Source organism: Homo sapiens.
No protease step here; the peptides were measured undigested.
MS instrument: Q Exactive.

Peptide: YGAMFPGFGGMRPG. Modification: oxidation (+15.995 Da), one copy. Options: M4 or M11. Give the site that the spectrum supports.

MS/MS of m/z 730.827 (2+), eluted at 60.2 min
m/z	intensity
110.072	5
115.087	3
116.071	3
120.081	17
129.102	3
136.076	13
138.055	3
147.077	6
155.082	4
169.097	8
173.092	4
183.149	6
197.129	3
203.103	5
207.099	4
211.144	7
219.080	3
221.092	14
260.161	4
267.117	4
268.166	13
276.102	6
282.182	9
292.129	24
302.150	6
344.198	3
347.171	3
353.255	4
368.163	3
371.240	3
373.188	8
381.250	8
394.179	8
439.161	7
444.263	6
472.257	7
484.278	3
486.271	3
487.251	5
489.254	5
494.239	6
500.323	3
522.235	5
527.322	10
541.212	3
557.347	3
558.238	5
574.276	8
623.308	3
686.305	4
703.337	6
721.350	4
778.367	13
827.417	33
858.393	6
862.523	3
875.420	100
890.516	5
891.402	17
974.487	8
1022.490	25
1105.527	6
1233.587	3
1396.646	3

Localized to M4: YGAM[+15.9949]FPGFGGMRPG. The ions y8 at 778.367, y9 at 875.420 and y10 at 1022.490 fit M4 and not M11.

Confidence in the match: firm
Marked peaks: [(120.081, "immonium F"), (136.076, "immonium Y"), (155.082, "y2-H2O"), (173.092, "y2"), (219.080, "int. AM[+15.9949]"), (221.092, "b2"), (276.102, "int. GAM[+15.9949]"), (292.129, "b3"), (302.150, "int. FPG"), (439.161, "b4"), (522.235, "b5-CH4SO"), (574.276, "y6"), (721.350, "y7"), (778.367, "y8"), (858.393, "y9-NH3"), (875.420, "y9"), (1022.490, "y10"), (1105.527, "y11-CH4SO"), (1233.587, "y13-CH4SO")]